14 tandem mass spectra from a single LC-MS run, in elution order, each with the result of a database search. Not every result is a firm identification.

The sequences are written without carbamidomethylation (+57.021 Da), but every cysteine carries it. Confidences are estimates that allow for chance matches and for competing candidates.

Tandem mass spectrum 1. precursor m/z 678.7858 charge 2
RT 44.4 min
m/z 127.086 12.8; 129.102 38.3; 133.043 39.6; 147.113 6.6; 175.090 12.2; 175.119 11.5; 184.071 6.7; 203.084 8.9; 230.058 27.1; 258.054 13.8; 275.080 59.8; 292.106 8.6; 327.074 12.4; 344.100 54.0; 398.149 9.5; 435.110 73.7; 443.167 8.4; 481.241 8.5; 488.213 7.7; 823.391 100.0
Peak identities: 147.113 (y1+ +K); 481.241 (y4+ +YGN); 823.391 (y8+); 275.080 (b2+ +CN); 435.110 (b3+ +C); 129.102 (y1-H2O+); 258.054 (b2-NH3+); 133.043 (a1+)
Peptide: CNCVPSGTYGNK (90%)
Matched intensity: 65%
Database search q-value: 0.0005

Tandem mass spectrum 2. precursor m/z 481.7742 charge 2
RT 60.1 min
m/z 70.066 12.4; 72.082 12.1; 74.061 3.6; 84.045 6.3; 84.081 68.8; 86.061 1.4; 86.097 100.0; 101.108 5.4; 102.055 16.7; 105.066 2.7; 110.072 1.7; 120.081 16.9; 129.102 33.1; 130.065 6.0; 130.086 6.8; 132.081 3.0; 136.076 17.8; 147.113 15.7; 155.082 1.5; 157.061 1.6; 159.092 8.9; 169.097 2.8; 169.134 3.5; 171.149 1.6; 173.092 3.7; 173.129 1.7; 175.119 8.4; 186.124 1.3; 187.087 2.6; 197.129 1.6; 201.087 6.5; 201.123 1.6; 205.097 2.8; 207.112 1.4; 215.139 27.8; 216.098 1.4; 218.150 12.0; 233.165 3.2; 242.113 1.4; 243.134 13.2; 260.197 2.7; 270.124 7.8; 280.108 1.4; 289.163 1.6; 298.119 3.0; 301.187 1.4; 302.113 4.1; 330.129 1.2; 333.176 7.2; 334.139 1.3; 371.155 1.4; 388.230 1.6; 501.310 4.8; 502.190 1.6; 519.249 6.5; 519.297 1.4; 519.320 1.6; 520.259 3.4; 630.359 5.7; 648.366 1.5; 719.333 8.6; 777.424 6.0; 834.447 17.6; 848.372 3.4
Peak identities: 175.119 (y1+ +R); 289.163 (y2+ +N); 388.230 (y3+ +V); 501.310 (y4+ +L); 630.359 (y5+ +E); 777.424 (y6+ +F); 834.447 (y7+ +G); 186.124 (b2+ +KG); 169.097 (b2-NH3+); 101.108 (a1+); 334.139 (int(GFE)); 72.082 (immonium V); 84.045 (immonium E-H2O); 84.081 (immonium K-NH3); 86.097 (immonium L/I); 102.055 (immonium E); 120.081 (immonium F)
Peptide: KGFELVNR (99%)
Matched intensity: 52%
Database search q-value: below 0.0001
Protein match: 2-C-methyl-D-erythritol 4-phosphate cytidylyltransferase, chloroplastic (GLYMA_17G002400, K7MJ68)
Organism: Glycine max

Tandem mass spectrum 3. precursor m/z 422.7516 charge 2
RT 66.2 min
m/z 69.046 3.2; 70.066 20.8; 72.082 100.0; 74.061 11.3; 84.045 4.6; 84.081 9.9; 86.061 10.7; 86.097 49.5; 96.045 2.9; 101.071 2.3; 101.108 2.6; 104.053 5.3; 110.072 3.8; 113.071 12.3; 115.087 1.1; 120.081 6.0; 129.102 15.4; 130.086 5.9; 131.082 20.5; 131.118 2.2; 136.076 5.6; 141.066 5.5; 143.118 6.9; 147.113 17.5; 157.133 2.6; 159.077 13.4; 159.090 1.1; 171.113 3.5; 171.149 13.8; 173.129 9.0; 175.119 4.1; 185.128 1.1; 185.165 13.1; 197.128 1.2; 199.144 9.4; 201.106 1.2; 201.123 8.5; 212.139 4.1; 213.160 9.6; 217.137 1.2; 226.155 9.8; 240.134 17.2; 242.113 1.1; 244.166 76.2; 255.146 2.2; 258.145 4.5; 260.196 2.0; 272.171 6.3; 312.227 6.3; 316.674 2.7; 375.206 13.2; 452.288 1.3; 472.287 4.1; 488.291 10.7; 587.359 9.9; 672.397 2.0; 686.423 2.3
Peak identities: 147.113 (y1+ +K); 244.166 (y2+ +P); 375.206 (y3+ +M); 488.291 (y4+ +L); 587.359 (y5+ +V); 686.423 (y6+ +V); 159.077 (b2+ +GT); 258.145 (b3+ +V); 129.102 (y1-H2O+); 130.086 (y1-NH3+); 226.155 (y2-H2O+); 141.066 (b2-H2O+); 240.134 (b3-H2O+); 452.288 (b5-H2O+); 131.082 (a2+); 171.149 (int(VV-CO)); 173.129 (int(TV-CO)); 185.165 (int(VL-CO)); 199.144 (int(VV)); 201.123 (int(TV)); 213.160 (int(VL)); 312.227 (int(VVL)); 70.066 (immonium P); 72.082 (immonium V); 74.061 (immonium T); 84.081 (immonium K-NH3); 86.097 (immonium L/I); 101.108 (immonium K); 104.053 (immonium M)
Peptide: GTVVLMPK (99%)
Matched intensity: 83%
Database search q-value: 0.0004

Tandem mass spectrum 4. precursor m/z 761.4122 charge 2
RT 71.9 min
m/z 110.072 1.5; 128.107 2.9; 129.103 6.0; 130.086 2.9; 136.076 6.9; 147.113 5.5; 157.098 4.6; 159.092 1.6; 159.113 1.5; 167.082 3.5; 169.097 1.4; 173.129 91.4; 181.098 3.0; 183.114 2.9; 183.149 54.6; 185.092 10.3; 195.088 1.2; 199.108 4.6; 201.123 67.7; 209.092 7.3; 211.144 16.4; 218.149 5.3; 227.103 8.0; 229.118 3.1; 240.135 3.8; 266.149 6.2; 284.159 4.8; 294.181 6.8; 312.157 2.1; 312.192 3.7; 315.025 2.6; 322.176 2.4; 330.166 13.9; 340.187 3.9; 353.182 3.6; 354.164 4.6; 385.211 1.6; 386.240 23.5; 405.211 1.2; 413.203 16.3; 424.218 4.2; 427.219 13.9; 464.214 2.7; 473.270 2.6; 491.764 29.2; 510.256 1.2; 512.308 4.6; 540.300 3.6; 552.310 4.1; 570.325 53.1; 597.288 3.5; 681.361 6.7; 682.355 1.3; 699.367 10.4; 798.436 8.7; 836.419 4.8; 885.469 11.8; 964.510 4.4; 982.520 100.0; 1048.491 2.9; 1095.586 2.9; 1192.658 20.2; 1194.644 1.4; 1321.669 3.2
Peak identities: 147.113 (y1+ +K); 218.149 (y2+ +A); 386.240 (y4+ +PA); 473.270 (y5+ +S); 570.325 (y6+ +P); 699.367 (y7+ +E); 798.436 (y8+ +V); 885.469 (y9+ +S); 982.520 (y10+ +P); 491.764 (y10++); 1192.658 (y12+ +PI); 201.123 (b2+ +TV); 330.166 (b3+ +E); 427.219 (b4+ +P); 540.300 (b5+ +I); 129.103 (y1-H2O+); 130.086 (y1-NH3+); 552.310 (y6-H2O+); 681.361 (y7-H2O+); 964.510 (y10-H2O+); 183.114 (b2-H2O+); 312.157 (b3-H2O+); 173.129 (a2+); 512.308 (a5+); 157.098 (int(PS-CO)); 167.082 (int(PS-H2O)); 169.097 (int(PA)); 183.149 (int(PI-CO)); 185.092 (int(PS)); 199.108 (int(EP-CO)); 209.092 (int(EP-H2O)); 211.144 (int(PI)); 227.103 (int(EP)); 229.118 (int(VE)); 240.135 (int(PAA)); 266.149 (int(PSV-H2O)); 284.159 (int(PSV)); 322.176 (int(EPI-H2O)); 340.187 (int(EPI)); 353.182 (int(PSPA)); 413.203 (int(PSVE)); 424.218 (int(PSPAA)); 510.256 (int(PSVEP)); 597.288 (int(PSVEPS))
Peptide: TVEPIPSVEPSPAAK (99%)
Matched intensity: 92%
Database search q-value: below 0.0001

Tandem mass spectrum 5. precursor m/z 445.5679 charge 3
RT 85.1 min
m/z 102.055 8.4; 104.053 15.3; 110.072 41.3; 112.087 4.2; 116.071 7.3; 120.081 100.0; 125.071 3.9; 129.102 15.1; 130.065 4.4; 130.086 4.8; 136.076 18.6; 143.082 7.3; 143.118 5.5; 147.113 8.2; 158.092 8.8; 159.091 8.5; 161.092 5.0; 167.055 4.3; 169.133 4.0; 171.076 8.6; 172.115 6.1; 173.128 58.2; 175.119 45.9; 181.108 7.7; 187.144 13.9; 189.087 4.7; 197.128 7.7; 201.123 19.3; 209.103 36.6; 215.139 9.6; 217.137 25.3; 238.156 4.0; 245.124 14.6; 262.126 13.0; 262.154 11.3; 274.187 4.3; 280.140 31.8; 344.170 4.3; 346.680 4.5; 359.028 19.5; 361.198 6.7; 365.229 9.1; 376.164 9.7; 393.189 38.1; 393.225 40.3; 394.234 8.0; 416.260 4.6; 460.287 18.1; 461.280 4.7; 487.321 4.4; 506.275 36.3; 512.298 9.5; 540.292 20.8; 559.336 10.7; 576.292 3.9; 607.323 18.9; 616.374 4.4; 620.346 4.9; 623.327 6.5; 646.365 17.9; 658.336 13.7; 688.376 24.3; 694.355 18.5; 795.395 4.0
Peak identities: 175.119 (y1+ +R); 393.189 (y3+ +MS); 506.275 (y4+ +I); 607.323 (y5+ +T); 694.355 (y6+ +S); 795.395 (y7+ +T); 209.103 (b2+ +HA); 280.140 (b3+ +A); 393.225 (b4+ +L); 540.292 (b5+ +F); 158.092 (y1-NH3+); 245.124 (y2-NH3+); 376.164 (y3-NH3+); 262.126 (b3-H2O+); 623.327 (b6-H2O+); 181.108 (a2+); 365.229 (a4+); 512.298 (a5+); 143.082 (int(AA)); 161.092 (int(TS-CO)); 171.076 (int(TS-H2O)); 187.144 (int(TI-CO)); 189.087 (int(TS)); 197.128 (int(TI-H2O)); 215.139 (int(TI)); 104.053 (immonium M); 110.072 (immonium H); 112.087 (immonium R-NH3); 120.081 (immonium F)
Peptide: HAALFTSTIMSR (99%)
Matched intensity: 61%
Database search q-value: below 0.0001

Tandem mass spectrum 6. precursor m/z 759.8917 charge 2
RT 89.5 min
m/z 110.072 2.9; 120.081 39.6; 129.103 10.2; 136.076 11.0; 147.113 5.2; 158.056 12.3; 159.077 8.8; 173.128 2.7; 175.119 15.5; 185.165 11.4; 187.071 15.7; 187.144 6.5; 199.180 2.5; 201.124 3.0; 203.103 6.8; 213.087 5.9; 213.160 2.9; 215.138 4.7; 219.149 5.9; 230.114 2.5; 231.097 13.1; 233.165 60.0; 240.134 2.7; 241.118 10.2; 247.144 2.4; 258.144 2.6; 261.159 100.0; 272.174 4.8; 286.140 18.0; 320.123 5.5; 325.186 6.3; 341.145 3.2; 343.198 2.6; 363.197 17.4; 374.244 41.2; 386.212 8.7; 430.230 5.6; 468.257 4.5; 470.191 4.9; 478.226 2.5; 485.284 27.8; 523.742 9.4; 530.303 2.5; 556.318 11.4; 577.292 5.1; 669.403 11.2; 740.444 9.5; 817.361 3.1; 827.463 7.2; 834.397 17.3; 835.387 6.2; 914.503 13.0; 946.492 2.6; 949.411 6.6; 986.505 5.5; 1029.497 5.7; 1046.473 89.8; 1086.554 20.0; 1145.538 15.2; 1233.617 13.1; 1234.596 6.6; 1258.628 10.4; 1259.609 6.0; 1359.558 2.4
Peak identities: 175.119 (y1+ +R); 363.197 (y3+ +TS); 478.226 (y4+ +D); 577.292 (y5+ +V); 834.397 (y7+ +QE); 949.411 (y8+ +D); 1046.473 (y9+ +P); 523.742 (y9++); 1145.538 (y10+ +V); 1258.628 (y11+ +I); 261.159 (b2+ +FI); 374.244 (b3+ +I); 817.361 (y7-NH3+); 233.165 (a2+); 185.165 (int(IV-CO)); 213.087 (int(PD)); 213.160 (int(IV)); 341.145 (int(PDQ)); 470.191 (int(PDQE)); 120.081 (immonium F)
Peptide: FIIVPDQEVDTSR (99%)
Matched intensity: 58%
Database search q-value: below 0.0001
Protein match: Uncharacterized protein (LOC100799744, I1NFV5)
Organism: Glycine max

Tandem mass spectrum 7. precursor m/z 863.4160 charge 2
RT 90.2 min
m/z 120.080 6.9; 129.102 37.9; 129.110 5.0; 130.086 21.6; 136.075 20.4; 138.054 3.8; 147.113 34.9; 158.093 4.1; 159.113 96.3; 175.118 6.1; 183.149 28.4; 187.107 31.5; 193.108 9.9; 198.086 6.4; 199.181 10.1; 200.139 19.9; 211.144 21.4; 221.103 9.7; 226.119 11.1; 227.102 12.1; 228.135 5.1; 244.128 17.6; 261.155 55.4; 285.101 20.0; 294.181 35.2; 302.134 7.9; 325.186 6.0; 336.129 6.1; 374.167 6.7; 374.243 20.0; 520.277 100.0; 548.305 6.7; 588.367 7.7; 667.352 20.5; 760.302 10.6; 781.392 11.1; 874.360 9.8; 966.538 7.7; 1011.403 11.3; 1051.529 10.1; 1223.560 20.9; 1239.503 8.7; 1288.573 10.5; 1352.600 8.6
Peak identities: 147.113 (y1+ +K); 261.155 (y2+ +N); 374.243 (y3+ +I); 588.367 (y5+ +TL); 966.538 (y8+ +NTY); 285.101 (b2+ +HM(ox)); 760.302 (b7+); 874.360 (b8+ +N); 1239.503 (b11+ +TYT); 1352.600 (b12+ +L); 129.102 (y1-H2O+); 130.086 (y1-NH3+); 244.128 (y2-NH3+); 221.103 (b2-CH4SO+); 336.129 (b3-CH4SO+); 120.080 (immonium F); 136.075 (immonium Y)
Peptide: HM(ox)DGFGVNTYTLINK (99%)
Matched intensity: 37%
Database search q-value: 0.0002

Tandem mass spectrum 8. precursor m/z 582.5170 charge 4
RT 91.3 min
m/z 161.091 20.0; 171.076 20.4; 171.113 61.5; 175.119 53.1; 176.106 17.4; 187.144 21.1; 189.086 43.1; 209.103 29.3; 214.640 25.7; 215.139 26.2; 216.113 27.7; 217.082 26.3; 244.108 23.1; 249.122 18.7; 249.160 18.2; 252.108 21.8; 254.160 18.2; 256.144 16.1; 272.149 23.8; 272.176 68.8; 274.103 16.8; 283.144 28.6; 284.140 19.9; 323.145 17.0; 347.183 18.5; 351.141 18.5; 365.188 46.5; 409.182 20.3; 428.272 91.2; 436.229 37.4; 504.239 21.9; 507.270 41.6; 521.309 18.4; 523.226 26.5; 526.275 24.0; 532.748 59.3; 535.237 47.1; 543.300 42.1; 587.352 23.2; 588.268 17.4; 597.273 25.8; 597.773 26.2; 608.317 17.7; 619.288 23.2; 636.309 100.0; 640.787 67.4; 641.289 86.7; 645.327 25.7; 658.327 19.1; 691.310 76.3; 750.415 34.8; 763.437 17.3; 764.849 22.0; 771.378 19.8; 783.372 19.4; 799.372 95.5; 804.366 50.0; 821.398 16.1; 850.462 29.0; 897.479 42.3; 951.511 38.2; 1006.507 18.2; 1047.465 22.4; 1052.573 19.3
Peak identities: 175.119 (y1+ +R); 428.272 (y3+ +RP); 214.640 (y3++); 543.300 (y4+ +D); 272.149 (y4++); 658.327 (y5+ +D); 821.398 (y6+ +Y); 504.239 (y7++ +W); 532.748 (y8++ +G); 597.273 (y9++ +E); 640.787 (y10++ +S); 691.310 (y11++ +T); 764.849 (y12++ +F); 365.188 (b3+ +LNH); 436.229 (b4+ +A); 507.270 (b5+ +A); 636.309 (b6+ +E); 799.372 (b7+ +Y); 254.160 (y2-H2O+); 526.275 (y4-NH3+); 804.366 (y6-NH3+); 1047.465 (y8-NH3+); 588.268 (y9-H2O++); 347.183 (b3-H2O+); 619.288 (b6-NH3+); 608.317 (a6+); 771.378 (a7+); 161.091 (int(TS-CO)); 171.076 (int(TS-H2O)); 189.086 (int(TS)); 209.103 (int(HA)); 216.113 (int(GW-CO)); 217.082 (int(SE)); 244.108 (int(GW)); 249.122 (int(FT)); 252.108 (int(NH)); 274.103 (int(SEG)); 323.145 (int(NHA)); 409.182 (int(HAAE)); 597.773 (y9++ 13C); 641.289 (y10++ 13C)
Peptide: LNHAAEYFTSEGWYDDRPR (99%)
Matched intensity: 69%
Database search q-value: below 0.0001
Protein match: 1,4-alpha-glucan-branching enzyme 1, chloroplastic/amyloplastic (LOC100785968, I1NAK9)
Organism: Glycine max

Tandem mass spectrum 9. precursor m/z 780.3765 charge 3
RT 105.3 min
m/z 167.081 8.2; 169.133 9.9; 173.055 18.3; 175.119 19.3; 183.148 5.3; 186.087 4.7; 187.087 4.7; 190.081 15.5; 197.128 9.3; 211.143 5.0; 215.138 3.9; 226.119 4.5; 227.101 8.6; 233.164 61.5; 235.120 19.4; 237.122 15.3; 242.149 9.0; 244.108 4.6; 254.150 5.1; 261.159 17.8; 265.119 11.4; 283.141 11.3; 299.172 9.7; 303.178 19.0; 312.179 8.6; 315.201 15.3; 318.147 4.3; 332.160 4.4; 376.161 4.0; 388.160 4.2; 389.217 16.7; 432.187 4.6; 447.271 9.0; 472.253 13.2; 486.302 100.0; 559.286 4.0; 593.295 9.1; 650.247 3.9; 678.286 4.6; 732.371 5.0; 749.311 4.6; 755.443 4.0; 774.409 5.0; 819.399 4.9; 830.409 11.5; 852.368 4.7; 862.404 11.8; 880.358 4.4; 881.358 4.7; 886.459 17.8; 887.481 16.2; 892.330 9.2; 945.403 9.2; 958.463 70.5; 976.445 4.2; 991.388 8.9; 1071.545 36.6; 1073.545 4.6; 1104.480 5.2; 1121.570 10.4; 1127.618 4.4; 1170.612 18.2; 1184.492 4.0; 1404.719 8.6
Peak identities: 175.119 (y1+ +R); 486.302 (y4+ +PTL); 732.371 (y6+ +MD); 958.463 (y8+ +PE); 1071.545 (y9+ +I); 1170.612 (y10+ +V); 1404.719 (y12+ +PH); 261.159 (b2+ +FL); 389.217 (b3+ +Q); 233.164 (a2+); 183.148 (int(IP-CO)); 197.128 (int(TL-H2O)); 211.143 (int(IP)); 215.138 (int(TL)); 227.101 (int(PE)); 235.120 (int(PH)); 242.149 (int(LQ)); 447.271 (int(PHVI))
Peptide: FLQMADDNPHVIPEMDPTLR (90%)
Matched intensity: 53%
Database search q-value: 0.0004

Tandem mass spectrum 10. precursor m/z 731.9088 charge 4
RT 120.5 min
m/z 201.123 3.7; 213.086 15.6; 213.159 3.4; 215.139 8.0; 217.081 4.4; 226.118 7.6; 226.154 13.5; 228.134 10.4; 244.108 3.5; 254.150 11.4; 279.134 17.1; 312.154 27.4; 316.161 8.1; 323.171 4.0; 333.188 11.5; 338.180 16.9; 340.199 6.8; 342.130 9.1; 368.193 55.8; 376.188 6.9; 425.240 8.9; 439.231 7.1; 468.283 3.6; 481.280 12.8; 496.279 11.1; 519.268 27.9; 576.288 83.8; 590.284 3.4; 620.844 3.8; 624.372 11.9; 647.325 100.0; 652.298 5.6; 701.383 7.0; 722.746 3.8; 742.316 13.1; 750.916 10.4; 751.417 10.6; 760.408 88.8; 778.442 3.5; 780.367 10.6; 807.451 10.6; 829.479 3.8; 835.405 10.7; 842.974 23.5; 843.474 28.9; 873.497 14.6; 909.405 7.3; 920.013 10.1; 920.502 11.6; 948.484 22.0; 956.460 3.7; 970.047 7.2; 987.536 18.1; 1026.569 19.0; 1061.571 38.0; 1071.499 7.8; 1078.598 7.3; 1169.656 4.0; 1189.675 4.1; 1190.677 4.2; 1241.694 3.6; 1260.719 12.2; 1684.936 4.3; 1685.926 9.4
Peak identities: 333.188 (y3+ +TGR); 576.288 (y5+ +GW); 647.325 (y6+ +A); 760.408 (y7+ +L); 873.497 (y8+ +I); 987.536 (y9+ +N); 620.844 (y12++ +PGV); 519.268 (b5+); 835.405 (b8+ +TSQ); 948.484 (b9+ +I); 1061.571 (b10+ +L); 1189.675 (b11+ +K); 701.383 (b13++ +PD); 750.916 (b14++ +V); 807.451 (b15++ +I); 1684.936 (b16+ +A); 842.974 (b16++); 920.013 (b18++ +PG); 1026.569 (b20++ +VN); 316.161 (y3-NH3+); 213.086 (int(PD)); 213.159 (int(VI)); 215.139 (int(LT)); 226.118 (int(APG)); 226.154 (int(KP)); 228.134 (int(NI)); 244.108 (int(GW)); 254.150 (int(PGV)); 312.154 (int(PDV)); 368.193 (int(PGVN)); 425.240 (int(PDVI)); 439.231 (int(HLTS)); 481.280 (int(PGVNI)); 496.279 (int(PDVIA)); 751.417 (b14++ 13C); 843.474 (b16++ 13C); 1190.677 (b11+ 13C)
Peptide: GPNHLTSQILKPDVIAPGVNILAGWTGR (99%)
Matched intensity: 79%
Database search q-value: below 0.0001

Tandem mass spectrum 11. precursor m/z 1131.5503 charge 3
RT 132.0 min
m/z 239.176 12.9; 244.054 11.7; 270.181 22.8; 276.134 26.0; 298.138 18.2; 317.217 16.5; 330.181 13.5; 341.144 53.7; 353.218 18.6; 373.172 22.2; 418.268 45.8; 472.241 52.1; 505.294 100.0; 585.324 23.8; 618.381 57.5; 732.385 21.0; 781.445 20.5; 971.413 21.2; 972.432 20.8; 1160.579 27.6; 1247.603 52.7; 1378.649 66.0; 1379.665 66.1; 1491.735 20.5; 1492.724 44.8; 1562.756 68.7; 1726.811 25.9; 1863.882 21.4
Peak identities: 317.217 (y3+ +GLK); 418.268 (y4+ +T); 505.294 (y5+ +S); 618.381 (y6+ +L); 781.445 (y7+ +Y); 1160.579 (y10+ +SYE); 1247.603 (y11+ +S); 1378.649 (y12+ +M); 1491.735 (y13+ +I); 1562.756 (y14+ +A); 270.181 (b3+ +GLV); 472.241 (b5+ +DS); 585.324 (b6+ +L); 732.385 (b7+ +F); 276.134 (int(FQ)); 341.144 (int(PQD))
Peptide: GLVDSLFQAPQDTGTHYAIMSSYEYLSTGLK (90%)
Matched intensity: 69%
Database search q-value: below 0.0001
Protein match: Ribulose bisphosphate carboxylase/oxygenase activase, chloroplastic (RCAalpha, D4N5G0)
Organism: Glycine max

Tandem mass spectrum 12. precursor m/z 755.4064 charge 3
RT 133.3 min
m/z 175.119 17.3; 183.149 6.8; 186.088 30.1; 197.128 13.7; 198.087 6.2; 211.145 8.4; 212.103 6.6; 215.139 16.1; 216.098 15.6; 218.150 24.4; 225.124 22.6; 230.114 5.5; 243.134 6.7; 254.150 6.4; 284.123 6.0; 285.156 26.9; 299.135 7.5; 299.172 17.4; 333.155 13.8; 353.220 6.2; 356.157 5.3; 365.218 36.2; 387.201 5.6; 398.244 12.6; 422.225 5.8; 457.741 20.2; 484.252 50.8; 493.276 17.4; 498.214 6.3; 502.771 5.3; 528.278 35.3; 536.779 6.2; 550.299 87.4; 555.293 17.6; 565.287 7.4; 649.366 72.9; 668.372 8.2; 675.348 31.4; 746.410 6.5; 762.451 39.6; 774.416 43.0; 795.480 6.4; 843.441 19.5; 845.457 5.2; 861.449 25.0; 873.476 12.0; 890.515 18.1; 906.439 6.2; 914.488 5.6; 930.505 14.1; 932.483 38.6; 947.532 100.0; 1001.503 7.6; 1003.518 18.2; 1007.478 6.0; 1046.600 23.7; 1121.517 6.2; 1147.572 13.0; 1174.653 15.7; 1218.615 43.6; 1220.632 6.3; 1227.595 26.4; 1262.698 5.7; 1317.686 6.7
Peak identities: 218.150 (y2+ +AK); 365.218 (y3+ +F); 493.276 (y4+ +Q); 550.299 (y5+ +G); 649.366 (y6+ +V); 762.451 (y7+ +L); 890.515 (y8+ +Q); 947.532 (y9+ +G); 1046.600 (y10+ +V); 1174.653 (y12+ +GA); 528.278 (b5+); 675.348 (b6+ +F); 774.416 (b7+ +V); 861.449 (b8+ +S); 932.483 (b9+ +A); 1003.518 (b10+ +A); 1147.572 (b12+ +SG); 1218.615 (b13+ +A); 1317.686 (b14+ +V); 873.476 (y8-NH3+); 930.505 (y9-NH3+); 843.441 (b8-H2O+); 422.225 (b8-H2O++); 457.741 (b9-H2O++); 536.779 (b11-H2O++); 565.287 (b12-H2O++); 186.088 (int(GQ)); 198.087 (int(ASG-H2O)); 212.103 (int(SAA-H2O)); 216.098 (int(ASG)); 230.114 (int(SAA)); 285.156 (int(VGQ)); 299.172 (int(GQL)); 333.155 (int(GQF))
Peptide: KGENVFVSAASGAVGQLVGQFAK (99%)
Matched intensity: 74%
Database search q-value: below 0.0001

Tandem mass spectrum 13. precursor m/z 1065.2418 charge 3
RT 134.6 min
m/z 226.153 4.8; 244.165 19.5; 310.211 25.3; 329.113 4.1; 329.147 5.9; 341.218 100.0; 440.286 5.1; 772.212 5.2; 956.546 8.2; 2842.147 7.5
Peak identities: 244.165 (y2+ +PK); 341.218 (y3+ +P); 440.286 (y4+ +V); 956.546 (y10+); 226.153 (y2-H2O+); 310.211 (b3-H2O+)
Peptide: LTILNNMIQYHPESSAQLALGAAFGLVPPK (60%)

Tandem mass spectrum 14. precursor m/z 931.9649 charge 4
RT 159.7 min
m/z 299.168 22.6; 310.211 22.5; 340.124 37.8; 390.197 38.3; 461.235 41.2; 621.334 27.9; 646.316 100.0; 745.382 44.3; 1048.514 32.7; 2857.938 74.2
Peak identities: 390.197 (y4+); 461.235 (y5+ +A); 646.316 (y7+ +GQ); 745.382 (y8+ +V); 1048.514 (y11+ +ATM); 299.168 (b4+)
Peptide: LAGGLGMIMANTEANGEELLADAHLLAATMVGQAAGDK (60%)

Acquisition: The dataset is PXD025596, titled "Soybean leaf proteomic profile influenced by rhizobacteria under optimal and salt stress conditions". Sampled organism(s): Glycine max. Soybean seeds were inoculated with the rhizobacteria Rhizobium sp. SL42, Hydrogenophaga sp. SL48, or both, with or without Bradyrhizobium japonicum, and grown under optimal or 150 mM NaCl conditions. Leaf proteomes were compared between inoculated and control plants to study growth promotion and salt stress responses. Protease: trypsin. Acquisition was done on Q Exactive HF.